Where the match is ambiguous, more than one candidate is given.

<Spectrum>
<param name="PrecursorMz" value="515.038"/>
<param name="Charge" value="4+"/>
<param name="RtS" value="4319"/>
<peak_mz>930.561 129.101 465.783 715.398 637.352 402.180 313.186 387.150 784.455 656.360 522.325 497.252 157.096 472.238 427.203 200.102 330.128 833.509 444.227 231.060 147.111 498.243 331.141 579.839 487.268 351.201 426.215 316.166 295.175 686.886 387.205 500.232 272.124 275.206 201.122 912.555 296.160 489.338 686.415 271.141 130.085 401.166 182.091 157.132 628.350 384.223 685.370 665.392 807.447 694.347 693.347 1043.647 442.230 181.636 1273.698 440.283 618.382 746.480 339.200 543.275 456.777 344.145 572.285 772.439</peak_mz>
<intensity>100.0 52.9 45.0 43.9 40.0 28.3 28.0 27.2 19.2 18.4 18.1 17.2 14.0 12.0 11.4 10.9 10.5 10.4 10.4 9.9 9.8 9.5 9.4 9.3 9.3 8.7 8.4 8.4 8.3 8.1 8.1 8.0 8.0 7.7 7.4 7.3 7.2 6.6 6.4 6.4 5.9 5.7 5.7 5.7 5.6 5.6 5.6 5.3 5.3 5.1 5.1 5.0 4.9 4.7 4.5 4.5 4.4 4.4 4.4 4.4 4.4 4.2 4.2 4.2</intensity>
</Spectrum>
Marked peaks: 147.111 -> y(1) +K, 275.206 -> y(2) +K, 489.338 -> y(4) +TL, 618.382 -> y(5) +E, 746.480 -> y(6) +K, 833.509 -> y(7) +S, 930.561 -> y(8) +P, 465.783 -> y(8)++, 1043.647 -> y(9) +I, 522.325 -> y(9)++, 579.839 -> y(10)++ +D, 1273.698 -> y(11) +D, 637.352 -> y(11)++, 686.886 -> y(12)++ +V, 715.398 -> y(13)++ +G, 200.102 -> b(2) +QA, 313.186 -> b(3) +I, 444.227 -> b(4) +M, 628.350 -> b(6) +AI, 685.370 -> b(7) +G, 129.101 -> y(1)-H2O, 130.085 -> y(1)-NH3, 912.555 -> y(8)-H2O, 456.777 -> y(8)-H2O++, 182.091 -> b(2)-H2O, 295.175 -> b(3)-H2O, 296.160 -> b(3)-NH3, 426.215 -> b(4)-H2O, 427.203 -> b(4)-NH3, 497.252 -> b(5)-H2O, 498.243 -> b(5)-NH3, 157.096 -> GV internal, 231.060 -> DD internal, 272.124 -> GVD internal, 316.166 -> AIM internal, 330.128 -> VDD internal, 344.145 -> DDI internal, 387.150 -> GVDD internal, 387.205 -> AIMA internal, 442.230 -> PSKE internal, 543.275 -> PSKET internal, 656.360 -> PSKETL internal
Best hit: QAIMAIGVDDIPSKETLKK (secure)
PTMs: none | Chemical formula: C90H157N23O29S | Calculated monoisotopic mass: 2056.1238 Da | Backbone bonds with an ion: 15 of 18 | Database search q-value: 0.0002 | Measured neutral mass: 2056.123 Da | Order not fixed by the main ion series: Q1-A2, A5-I6, T16-L17

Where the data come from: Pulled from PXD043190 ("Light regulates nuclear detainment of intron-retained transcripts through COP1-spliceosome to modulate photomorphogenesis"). The specimen is from Arabidopsis thaliana. Sample details: genotype: DCS3 overexpression (HA tag); treatment: immunoprecipitation bait DCS3 (HA tag). Cleaved with trypsin. Fragmentation was carried out by HCD, with Orbitrap Fusion as the instrument.